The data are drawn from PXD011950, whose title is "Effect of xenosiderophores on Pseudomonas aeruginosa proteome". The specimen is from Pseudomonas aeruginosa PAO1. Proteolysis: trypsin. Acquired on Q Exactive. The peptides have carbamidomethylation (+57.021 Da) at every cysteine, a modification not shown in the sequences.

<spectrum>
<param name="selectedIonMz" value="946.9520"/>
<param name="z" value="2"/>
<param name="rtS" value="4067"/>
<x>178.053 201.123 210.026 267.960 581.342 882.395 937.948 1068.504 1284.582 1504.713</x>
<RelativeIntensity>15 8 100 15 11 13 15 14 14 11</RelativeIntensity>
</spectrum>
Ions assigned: {"882.395": "y(8)", "1068.504": "y(10)", "1284.582": "y(12)", "201.123": "b(2)", "1504.713": "b(15)", "937.948": "prec-H2O++"}
Best match: LSITGHTDSVGSDAYNQK
How sure: high
Modifications: none
Elemental formula: C79H125N23O31
Theoretical neutral mass: 1891.8912 Da
Matched intensity: 35%
Bonds covered: 5 of 17
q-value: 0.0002
Protein's organism: Pseudomonas aeruginosa
Observed mass: 1891.889 Da